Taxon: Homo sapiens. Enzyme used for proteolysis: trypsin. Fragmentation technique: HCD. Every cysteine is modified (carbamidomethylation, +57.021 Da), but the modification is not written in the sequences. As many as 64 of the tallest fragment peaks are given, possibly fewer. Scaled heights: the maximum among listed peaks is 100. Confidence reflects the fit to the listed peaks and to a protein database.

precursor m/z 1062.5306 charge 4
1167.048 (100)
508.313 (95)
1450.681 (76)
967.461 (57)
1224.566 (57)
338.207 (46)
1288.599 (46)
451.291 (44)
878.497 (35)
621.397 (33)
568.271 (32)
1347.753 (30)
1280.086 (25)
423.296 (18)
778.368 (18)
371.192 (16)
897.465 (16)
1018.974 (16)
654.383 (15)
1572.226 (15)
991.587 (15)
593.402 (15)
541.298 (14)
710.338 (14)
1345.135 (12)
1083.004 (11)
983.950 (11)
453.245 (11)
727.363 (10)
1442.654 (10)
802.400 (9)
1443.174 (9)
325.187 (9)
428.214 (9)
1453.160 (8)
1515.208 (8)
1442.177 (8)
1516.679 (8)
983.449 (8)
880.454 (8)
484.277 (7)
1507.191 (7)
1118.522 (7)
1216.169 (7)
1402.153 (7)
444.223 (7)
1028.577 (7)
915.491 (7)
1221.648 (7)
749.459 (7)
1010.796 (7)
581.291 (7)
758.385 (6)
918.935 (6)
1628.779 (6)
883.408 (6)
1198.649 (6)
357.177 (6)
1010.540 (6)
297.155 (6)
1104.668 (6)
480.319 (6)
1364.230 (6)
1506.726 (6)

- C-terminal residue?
  Lysine [K].

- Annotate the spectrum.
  {"internal-PAQ": 297.155, "internal-PNI": 325.187, "b3+": 338.207, "internal-LNE": 357.177, "internal-IQE": 371.192, "a4+": 423.296, "internal-GIQE": 428.214, "b4+": 451.291, "internal-PNIQ": 453.245, "a5+": 480.319, "internal-IQEL": 484.277, "b5+": 508.313, "internal-PNIQD": 568.271, "a6+": 593.402, "b6+": 621.397, "b7+": 749.459, "y19+++": 778.368, "b8+": 878.497, "y13++": 883.408, "y14++": 918.935, "y24+++": 967.461, "y15++": 983.449, "y15++ M+1": 983.950, "b9+": 991.587, "y16++": 1018.974, "y17++": 1083.004, "b10+": 1104.668, "y18++": 1118.522, "y19++": 1167.048, "y20++": 1224.566, "y21-NH3++": 1280.086, "y21++": 1288.599, "y22++": 1345.135, "b12+": 1347.753, "y23++": 1402.153, "y24-NH3++": 1442.177, "y24++": 1450.681, "y25++": 1515.208, "y26++": 1572.226, "y27++": 1628.779}

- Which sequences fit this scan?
  [-17.0265]-QILLGIQELLNEPNIQDPAQAEAYTIYCQNRVEYEK (0.99)

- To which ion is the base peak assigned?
  Assignment for m/z 1167.048: y19++, i.e. the last 19 residues (PAQAEAYTIYCQNRVEYEK), charge 2+.